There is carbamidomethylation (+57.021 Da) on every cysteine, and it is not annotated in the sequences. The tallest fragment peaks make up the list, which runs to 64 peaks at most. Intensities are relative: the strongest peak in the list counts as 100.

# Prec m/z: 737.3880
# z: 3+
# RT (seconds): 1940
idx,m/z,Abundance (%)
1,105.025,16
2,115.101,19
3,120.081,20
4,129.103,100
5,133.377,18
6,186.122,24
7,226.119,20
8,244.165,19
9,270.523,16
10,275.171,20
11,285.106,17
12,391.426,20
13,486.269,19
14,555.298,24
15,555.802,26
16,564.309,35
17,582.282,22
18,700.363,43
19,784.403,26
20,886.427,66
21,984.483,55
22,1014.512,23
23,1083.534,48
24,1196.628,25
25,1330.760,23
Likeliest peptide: IRTDVDADKIVAEGAAYFGAK
Confidence: probable, 90%
Modifications: none
Formula: C98H156N26O32
Calculated mass: 2209.1379 Da
Precursor error: +1.9 ppm
Bonds covered: 9 of 20
Observed mass: 2209.142 Da
Peak identities:
  120.08 immonium F
  129.10 y1-H2O
  186.12 b3 2+
  275.17 y3
  486.27 b4
  555.30 b10-H2O 2+
  555.80 b10-NH3 2+
  564.31 b10 2+
  700.36 b6
  784.40 y8
  886.43 b8
  984.48 y10
  1014.51 b9
  1083.53 y11
  1196.63 y12

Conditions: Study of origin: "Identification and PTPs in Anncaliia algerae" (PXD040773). The biological source of the sample is Anncaliia algerae. The study sought new polar tube proteins of the microsporidian Anncaliia algerae. Polar tubes were purified from germinated spores, and their proteins were extracted in three ways (total extract, SDS extract, and sequential SDS then DTT extract) and identified by LC-MS/MS. The sample: material: purified polar tubes from germinated spores; extract: sequential extract: 2.5% SDS, then 2.5% SDS with 100 mM DTT. The peptides result from digestion with trypsin. The instrument was Q Exactive HF, and the fragmentation method was HCD.